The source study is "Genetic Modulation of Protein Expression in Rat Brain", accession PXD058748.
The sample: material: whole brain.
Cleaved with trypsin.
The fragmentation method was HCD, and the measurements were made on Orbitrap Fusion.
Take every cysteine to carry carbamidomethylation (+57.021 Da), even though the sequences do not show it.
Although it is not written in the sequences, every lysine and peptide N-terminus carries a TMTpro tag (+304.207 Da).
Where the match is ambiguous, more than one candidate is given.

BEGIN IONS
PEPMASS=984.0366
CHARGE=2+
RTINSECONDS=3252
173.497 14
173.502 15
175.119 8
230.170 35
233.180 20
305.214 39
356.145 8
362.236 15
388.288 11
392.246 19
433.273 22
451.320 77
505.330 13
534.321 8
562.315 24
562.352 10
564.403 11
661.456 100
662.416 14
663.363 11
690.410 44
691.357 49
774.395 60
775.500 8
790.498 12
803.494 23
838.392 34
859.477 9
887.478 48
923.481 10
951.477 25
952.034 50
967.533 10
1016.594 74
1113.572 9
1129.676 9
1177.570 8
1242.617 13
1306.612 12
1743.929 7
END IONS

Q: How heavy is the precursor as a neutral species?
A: Evaluating 2 × (m/z − 1.00728) gives 1966.059 Da.

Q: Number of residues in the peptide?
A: Its length is 12 residues.

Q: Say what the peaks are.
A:
- 451.320: y(1) +K
- 564.403: y(2) +L
- 661.456: y(3) +P
- 790.498: y(4) +E
- 1016.594: y(6) +PE
- 1129.676: y(7) +L
- 362.236: b(1) +G
- 433.273: b(2) +A
- 562.315: b(3) +E
- 691.357: b(4) +E
- 838.392: b(5) +M[Oxidation]
- 951.477: b(6) +L
- 1177.570: b(8) +PE
- 1306.612: b(9) +E
- 774.395: b(5)-CH4SO
- 887.478: b(6)-CH4SO
- 1113.572: b(8)-CH4SO
- 1242.617: b(9)-CH4SO
- 534.321: a(3)
- 663.363: a(4)
- 923.481: a(6)
- 952.034: precursor-CH4SO++
- 356.145: PEE internal
- 305.214: cleaved tag

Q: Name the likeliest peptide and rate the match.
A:
1. GAEEM[Oxidation]LPEEPLK [confident, 99%]

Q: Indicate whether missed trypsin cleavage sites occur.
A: Missed sites: 0.